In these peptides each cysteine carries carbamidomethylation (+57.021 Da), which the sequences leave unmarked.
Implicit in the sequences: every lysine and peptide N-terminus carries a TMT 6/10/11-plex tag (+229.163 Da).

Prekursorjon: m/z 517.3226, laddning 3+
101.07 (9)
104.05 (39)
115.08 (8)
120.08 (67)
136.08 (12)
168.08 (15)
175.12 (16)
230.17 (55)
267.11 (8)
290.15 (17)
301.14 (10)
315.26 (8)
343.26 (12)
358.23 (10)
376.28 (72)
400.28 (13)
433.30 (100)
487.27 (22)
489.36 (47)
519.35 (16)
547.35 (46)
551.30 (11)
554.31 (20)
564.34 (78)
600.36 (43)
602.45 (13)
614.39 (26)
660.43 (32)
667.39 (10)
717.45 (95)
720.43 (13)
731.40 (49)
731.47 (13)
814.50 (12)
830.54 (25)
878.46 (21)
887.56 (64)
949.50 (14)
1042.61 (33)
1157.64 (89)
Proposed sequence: IGFIGLGVMGK
Confidence: 99%
Next best: none close
Mods: only the fixed ones
Chemical formula: C67[13C]8H126N14[15N]2O16S
Calculated mass: 1548.9468 Da
Error: -0.5 ppm
Organism: Cupriavidus necator
Observed mass: 1548.946 Da
Fragment assignments:
imm(M)	104.05
imm(F)	120.08
intact tag	230.17
a1	315.26
b1	343.26
y1	376.28
b2	400.28
y2	433.30
a3	519.35
b3	547.35
y3	564.34
b4	660.43
b5	717.45
y5	720.43
b6	830.54
b7	887.56

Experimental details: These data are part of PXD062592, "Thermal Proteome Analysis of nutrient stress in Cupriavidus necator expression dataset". The analysed material came from Cupriavidus necator H16. The study examines how Cupriavidus necator H16 responds to nitrogen limitation, which induces PHA bioplastic production. Cells were grown 48 h in minimal gluconate medium with full or limited ammonium. They were compared by expression proteomics and by TMT-labelled thermal proteome profiling of intact cells across a heat gradient. Experimental condition: strain: H16; material: cells. Digestion enzyme: trypsin. Spectra from Q Exactive. These are deconvoluted peaks, so an ion of higher charge, the precursor included, can appear at its 1+ m/z.